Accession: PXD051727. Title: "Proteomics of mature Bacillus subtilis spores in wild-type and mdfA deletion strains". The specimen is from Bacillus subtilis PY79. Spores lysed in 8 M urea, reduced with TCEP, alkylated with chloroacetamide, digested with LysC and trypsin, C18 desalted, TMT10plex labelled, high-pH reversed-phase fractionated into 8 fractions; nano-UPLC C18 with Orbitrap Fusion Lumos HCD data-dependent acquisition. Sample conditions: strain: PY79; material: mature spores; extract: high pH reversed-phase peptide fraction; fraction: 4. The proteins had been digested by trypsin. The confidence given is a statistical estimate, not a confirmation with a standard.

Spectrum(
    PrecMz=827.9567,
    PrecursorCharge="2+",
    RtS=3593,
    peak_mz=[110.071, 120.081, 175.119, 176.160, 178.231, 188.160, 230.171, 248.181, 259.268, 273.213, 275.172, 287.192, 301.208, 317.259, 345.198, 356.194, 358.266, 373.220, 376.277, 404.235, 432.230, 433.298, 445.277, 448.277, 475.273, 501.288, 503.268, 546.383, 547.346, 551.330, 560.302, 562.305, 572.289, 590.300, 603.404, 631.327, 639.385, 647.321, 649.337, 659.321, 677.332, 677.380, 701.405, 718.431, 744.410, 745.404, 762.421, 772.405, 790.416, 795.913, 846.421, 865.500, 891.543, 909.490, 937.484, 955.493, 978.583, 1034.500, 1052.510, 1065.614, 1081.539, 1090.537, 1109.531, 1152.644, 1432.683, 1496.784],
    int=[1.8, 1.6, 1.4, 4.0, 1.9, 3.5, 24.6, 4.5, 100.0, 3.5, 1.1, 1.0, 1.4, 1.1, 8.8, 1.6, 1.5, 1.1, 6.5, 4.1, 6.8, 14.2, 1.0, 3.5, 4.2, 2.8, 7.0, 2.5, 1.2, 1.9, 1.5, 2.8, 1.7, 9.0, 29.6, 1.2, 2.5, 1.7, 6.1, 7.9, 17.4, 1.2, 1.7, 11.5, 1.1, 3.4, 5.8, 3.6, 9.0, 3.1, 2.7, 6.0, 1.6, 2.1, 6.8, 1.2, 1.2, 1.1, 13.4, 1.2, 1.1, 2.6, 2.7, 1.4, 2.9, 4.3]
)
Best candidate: (tmt)-DSASSIFN(deam)GIGK(tmt)
Confidence: secure, 99%
PTMs: a TMT 6/10/11-plex tag on the N-terminus, deamidation on N8 and a TMT 6/10/11-plex tag on K12 | Calculated mass: 1653.8979 Da | Precursor mass error: +0.5 ppm | Explained intensity: 57% | Cleavages seen: 11 of 11 | Residues the ladder does not order: none
Interpreted peaks:
- 603.404: y4
- 230.171: cleaved tag
- 677.332: b5
- 433.298: y2
- 1052.510: b8
- 718.431: y5
- 790.416: b6
- 590.300: b4
- 345.198: b1
- 659.321: b5-H2O
- 503.268: b3
- 432.230: b2
- 937.484: b7
- 376.277: y1
- 649.337: a5
- 865.500: y6
- 762.421: a6
- 475.273: a3
- 404.235: a2
- 772.405: b6-H2O
- 562.305: a4
- 1109.531: b9
- 546.383: y3
- 909.490: a7
- 572.289: b4-H2O
- 701.405: y5-NH3
- 120.081: imm(F)
- 358.266: y1-H2O
- 1152.644: y9
- 1065.614: y8
- 978.583: y7
- 1034.500: b8-H2O
- 1081.539: a9